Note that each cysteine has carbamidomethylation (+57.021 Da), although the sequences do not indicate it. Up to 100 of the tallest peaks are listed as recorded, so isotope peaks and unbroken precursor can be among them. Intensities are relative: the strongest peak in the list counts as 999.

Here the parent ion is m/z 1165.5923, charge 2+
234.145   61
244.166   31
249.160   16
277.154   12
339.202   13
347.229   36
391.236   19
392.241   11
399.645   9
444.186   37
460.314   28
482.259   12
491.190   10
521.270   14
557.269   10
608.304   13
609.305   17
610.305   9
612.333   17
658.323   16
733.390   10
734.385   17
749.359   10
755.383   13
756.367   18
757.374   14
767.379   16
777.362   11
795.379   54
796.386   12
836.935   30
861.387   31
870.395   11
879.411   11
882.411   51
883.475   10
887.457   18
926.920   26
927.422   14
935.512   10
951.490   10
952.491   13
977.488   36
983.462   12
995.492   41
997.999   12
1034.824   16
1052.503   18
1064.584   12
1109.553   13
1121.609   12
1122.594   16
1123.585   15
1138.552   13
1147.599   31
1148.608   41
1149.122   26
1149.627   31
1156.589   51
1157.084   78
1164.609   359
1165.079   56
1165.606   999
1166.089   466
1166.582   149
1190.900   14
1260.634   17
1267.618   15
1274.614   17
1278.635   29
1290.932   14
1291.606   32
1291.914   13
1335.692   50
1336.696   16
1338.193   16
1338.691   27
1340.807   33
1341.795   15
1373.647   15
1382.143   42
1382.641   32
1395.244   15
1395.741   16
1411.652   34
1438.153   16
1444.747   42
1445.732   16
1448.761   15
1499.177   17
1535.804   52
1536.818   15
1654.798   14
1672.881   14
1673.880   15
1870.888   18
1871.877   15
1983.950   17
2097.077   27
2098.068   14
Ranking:
1) [Gln->pyro-Glu]-QGFQLTHSLGGGTGSGMGTLLLSK 0.50
2) [Gln->pyro-Glu]-QGFQLTHSLGGGTGSGMGTLLISK 0.50
Leucine and isoleucine cannot be told apart here.
Labelled peaks under the best match: {"234.145": "y2+ +SK", "347.229": "y3+ +L", "460.314": "y4+ +L", "1335.692": "y15+", "1448.761": "y16+ +L", "1535.804": "y17+ +S", "1672.881": "y18+ +H", "836.935": "y18++", "887.457": "y19++ +T", "444.186": "b4+", "557.269": "b5+ +L", "658.323": "b6+ +T", "795.379": "b7+ +H", "882.411": "b8+ +S", "995.492": "b9+ +L", "1052.503": "b10+ +G", "1109.553": "b11+ +G", "1267.618": "b13+ +GT", "1411.652": "b15+ +GS", "879.411": "b19++", "1870.888": "b20+ +L", "1983.950": "b21+ +L", "2097.077": "b22+ +L", "1147.599": "y12-NH3+", "777.362": "b7-H2O+", "977.488": "b9-H2O+", "870.395": "b19-H2O++", "926.920": "b20-H2O++", "983.462": "b21-H2O++", "767.379": "a7+", "1156.589": "precursor-H2O++", "796.386": "b7+ iso1", "927.422": "b20-H2O++ iso1", "1148.608": "y12-NH3+ iso1", "1157.084": "precursor-H2O++ iso1", "1336.696": "y15+ iso1", "1536.818": "y17+ iso1", "1673.880": "y18+ iso1", "1871.877": "b20+ iso1", "2098.068": "b22+ iso1"}

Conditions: Species: Homo sapiens. Sample details: material: cell lysate tryptic digest; method: 1D RP UHPLC-MS/MS, 360 min gradient. MS2 fragmentation method: HCD.